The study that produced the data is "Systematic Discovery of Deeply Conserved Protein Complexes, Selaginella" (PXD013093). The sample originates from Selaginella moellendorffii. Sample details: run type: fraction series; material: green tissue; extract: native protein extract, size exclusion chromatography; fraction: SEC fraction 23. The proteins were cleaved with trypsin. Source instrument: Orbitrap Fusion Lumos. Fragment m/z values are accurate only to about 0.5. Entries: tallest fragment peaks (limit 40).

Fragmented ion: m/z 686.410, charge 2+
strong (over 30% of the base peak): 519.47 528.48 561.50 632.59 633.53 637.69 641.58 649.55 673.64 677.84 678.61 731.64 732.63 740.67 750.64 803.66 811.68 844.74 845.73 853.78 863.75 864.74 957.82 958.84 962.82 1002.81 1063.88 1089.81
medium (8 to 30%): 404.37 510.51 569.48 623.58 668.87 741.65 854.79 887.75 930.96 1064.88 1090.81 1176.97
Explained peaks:
y4 404.37
b5-H2O 510.51
y5 519.47
b5 528.48
b6-H2O 623.58
y6 632.59
y6 isotope 633.53
b6 641.58
prec-H2O 2+ 677.84
y7 731.64
y7 isotope 732.63
b7 740.67
b7 isotope 741.65
y8 844.74
b8 853.78
b8 isotope 854.79
y9 957.82
y9 isotope 958.84
Top candidate: ATEILLVIDGSLK, 0.99
Intensity explained: 50%